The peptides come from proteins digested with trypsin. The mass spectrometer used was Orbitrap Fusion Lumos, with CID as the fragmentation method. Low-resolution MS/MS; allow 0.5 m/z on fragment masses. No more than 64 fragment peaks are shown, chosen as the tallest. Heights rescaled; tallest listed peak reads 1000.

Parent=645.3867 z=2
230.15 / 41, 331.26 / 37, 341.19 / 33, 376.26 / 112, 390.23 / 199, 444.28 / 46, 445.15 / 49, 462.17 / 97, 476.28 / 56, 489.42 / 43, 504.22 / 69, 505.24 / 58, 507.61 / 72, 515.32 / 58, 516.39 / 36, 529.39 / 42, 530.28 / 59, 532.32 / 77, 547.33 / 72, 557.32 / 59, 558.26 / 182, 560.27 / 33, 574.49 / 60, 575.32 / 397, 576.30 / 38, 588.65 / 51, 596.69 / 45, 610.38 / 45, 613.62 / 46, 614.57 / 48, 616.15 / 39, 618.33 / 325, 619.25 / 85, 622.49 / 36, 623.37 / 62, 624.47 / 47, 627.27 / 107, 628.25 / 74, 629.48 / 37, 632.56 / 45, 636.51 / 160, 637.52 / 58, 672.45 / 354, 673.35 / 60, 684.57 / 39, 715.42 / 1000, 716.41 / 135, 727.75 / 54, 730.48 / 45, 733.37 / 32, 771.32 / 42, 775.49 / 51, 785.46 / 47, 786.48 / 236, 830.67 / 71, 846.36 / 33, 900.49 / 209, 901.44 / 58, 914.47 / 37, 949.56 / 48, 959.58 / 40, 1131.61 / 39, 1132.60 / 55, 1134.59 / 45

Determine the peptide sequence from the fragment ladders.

Precursor: m/z 645.3867; charge: 2+; neutral mass: 1288.759 Da.

We read the y series from the C-terminus, starting from water plus a proton (19.018):
y1 376.26: +357.24 = K(+229.16)
y3 618.33: +242.07 = a gap that fits E + L/I, or N + Q (order open)
y4 715.42: +97.09 = P
y5 786.48: +71.06 = A
y6 949.56: +163.08 = Y
Remaining mass between the last y ion and MH+: 340.21 = an unread stretch

Reading from the N-terminal end, the b series starts at a proton (1.007):
b(n) 341.19: +340.18 = an unread stretch
b(n) 504.22: +163.03 = Y
b(n) 575.32: +71.10 = A
b(n) 672.45: +97.13 = P
b(n) 785.46: +113.01 = L/I
b(n) 914.47: +129.01 = E
MH+ minus water minus the last b ion: 357.29 = K(+229.16)

The steps fix [340.18]YAPLEK[+229.1629], where a mass stands for residues that they leave open. Mass does not tell L from I, so L stands for either.

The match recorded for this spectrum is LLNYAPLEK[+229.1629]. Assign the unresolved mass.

340.18 = LLN (calculated 340.211)
Total: 1288.759 Da calculated, 1288.759 Da from the precursor.

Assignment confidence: very high, 99%
Interpreted peaks: 715.42 -> y4 | 575.32 -> b5 | 672.45 -> b6 | 618.33 -> y3 | 786.48 -> y5 | 558.26 -> b5-NH3 | 636.51 -> precursor-H2O^2 | 716.41 -> y4 iso1 | 376.26 -> y1 | 619.25 -> y3 iso1 | 532.32 -> y7^2 | 547.33 -> a5 | 504.22 -> b4 | 673.35 -> b6 iso1 | 557.32 -> b5-H2O | 476.28 -> a4 | 949.56 -> y6 | 785.46 -> b7 | 576.30 -> b5 iso1 | 914.47 -> b8 | 341.19 -> b3